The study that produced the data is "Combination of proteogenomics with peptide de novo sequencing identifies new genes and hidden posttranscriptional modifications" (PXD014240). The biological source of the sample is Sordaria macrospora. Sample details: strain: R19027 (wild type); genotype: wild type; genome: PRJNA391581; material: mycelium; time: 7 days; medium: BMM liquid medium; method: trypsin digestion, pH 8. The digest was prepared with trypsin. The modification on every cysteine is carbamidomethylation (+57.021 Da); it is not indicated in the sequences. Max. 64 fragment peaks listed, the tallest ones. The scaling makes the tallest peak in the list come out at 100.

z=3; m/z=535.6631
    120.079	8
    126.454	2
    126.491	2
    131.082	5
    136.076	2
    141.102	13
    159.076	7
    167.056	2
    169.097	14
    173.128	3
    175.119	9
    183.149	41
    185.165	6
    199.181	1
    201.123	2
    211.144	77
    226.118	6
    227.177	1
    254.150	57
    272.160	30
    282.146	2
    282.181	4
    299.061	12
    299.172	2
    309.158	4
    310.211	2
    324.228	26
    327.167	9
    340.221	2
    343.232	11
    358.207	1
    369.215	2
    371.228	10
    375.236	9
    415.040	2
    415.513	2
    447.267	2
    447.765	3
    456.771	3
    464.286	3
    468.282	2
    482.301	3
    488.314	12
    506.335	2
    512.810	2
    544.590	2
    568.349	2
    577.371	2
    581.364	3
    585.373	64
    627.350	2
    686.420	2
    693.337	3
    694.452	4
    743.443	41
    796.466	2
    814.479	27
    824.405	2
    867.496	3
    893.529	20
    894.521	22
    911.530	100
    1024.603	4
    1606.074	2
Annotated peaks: y1 +R = 175.12 | y3 +TV = 375.24 | y4 +L = 488.31 | y5 +P = 585.37 | y6 +T = 686.42 | y7 +G = 743.44 | y8 +A = 814.48 | y9 +P = 911.53 | y10 +L = 1024.60 | y10^2 = 512.81 | b2 +AS = 159.08 | b3 +L = 272.16 | b4 +V = 371.23 | b5 +P = 468.28 | b6 +L = 581.36 | b7 +L = 694.45 | y3-NH3 = 358.21 | y5-NH3 = 568.35 | y8-H2O = 796.47 | y9-H2O = 893.53 | y9-H2O^2 = 447.27 | b3-H2O = 254.15 | a2 = 131.08 | a4 = 343.23 | int. PA-CO = 141.10 | int. PA = 169.10 | int. SL-CO = 173.13 | int. PL-CO = 183.15 | int. LL-CO = 199.18 | int. SL = 201.12 | int. PL = 211.14 | int. PAG = 226.12 | int. LL = 227.18 | int. LPA = 282.18 | int. LVP = 310.21 | int. PLL = 324.23 | int. PAGT = 327.17 | int. GTPL = 369.22
Peptide call: ASLVPLLPAGTPLTVR
Estimated confidence: 99%
Lower-ranked matches: none close
Modifications: none; Calculated monoisotopic mass: 1603.9661 Da; Precursor error: +0.8 ppm; Share of listed intensity explained: 86%; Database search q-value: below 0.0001; Organism: Sordaria macrospora; Precursor neutral mass: 1603.967 Da; Order not shown by the fragments: A1-S2, T14-V15